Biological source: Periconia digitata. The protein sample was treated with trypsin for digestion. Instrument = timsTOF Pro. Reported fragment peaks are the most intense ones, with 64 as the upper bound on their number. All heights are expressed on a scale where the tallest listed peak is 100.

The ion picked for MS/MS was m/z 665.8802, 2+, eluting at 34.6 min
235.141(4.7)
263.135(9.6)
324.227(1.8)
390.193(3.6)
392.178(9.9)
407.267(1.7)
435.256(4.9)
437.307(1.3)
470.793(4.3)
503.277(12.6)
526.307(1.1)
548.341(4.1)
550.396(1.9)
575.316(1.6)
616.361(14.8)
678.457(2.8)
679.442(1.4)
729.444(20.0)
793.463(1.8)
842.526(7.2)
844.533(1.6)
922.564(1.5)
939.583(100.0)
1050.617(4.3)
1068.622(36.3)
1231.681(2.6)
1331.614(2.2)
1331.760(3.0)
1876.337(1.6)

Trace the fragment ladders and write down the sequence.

The neutral mass calculated from the precursor m/z 665.8802 and charge 2+ is 1329.746 Da.

y series (read from the C-terminus; start 19.018, water plus a proton):
y? 390.193: +371.175 = a stretch of undetermined residues
y? 503.277: +113.084 = L/I
y? 616.361: +113.084 = L/I
y? 729.444: +113.083 = L/I
y? 842.526: +113.082 = L/I
y? 939.583: +97.057 = P
y? 1068.622: +129.039 = E
y? 1231.681: +163.059 = Y
The last y ion falls 99.07 short of MH+, which corresponds to V

b ladder from the N-terminus, baseline proton = 1.007:
b2 263.135: +262.128 = a mass that would fit V + Y
b3 392.178: +129.043 = E

Sequence with mass gaps: VYEPLLLL[371.175 Da]. Any L could be I.

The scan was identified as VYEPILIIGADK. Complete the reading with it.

GADK weighs 371.180, for the gap of 371.175.
Whole peptide: calculated 1329.754 Da, measured 1329.746.

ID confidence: almost certain, 99%
Ions assigned: [(390.193, "y4"), (503.277, "y5"), (616.361, "y6"), (729.444, "y7"), (842.526, "y8"), (939.583, "y9"), (1068.622, "y10"), (1231.681, "y11"), (263.135, "b2"), (392.178, "b3"), (1050.617, "y10-H2O"), (235.141, "a2"), (324.227, "PIL internal"), (437.307, "PILI internal")]